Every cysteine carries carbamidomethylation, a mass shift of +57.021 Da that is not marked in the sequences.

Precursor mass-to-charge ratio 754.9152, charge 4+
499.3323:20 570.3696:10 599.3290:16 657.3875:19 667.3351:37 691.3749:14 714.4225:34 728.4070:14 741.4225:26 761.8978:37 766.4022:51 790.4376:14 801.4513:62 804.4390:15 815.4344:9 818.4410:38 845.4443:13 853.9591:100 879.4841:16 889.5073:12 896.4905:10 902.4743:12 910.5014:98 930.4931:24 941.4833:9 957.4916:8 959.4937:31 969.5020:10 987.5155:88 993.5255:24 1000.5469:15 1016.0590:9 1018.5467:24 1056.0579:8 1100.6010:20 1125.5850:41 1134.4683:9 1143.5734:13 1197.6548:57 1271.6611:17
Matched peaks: 801.4513 y7, 930.4931 y8, 987.5155 y9, 969.5020 y9-H2O
Match: QAPGLVESGLLLARVLFLNGELDAAQRK plus a potassium ion in place of a proton (+37.956 Da), site not determined
Confidence: less likely, 30%
Neutral mass: 3015.632 Da

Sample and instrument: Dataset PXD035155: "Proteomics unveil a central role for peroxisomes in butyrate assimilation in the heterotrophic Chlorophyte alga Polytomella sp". Taxon: Polytomella sp. SAG 198.80. The sample: strain: SAG 198.80; material: cells; medium: HAP medium with acetate (1 gC/L); time: exponential growth phase. Proteins were subjected to digestion with trypsin. Data were collected on Q Exactive HF.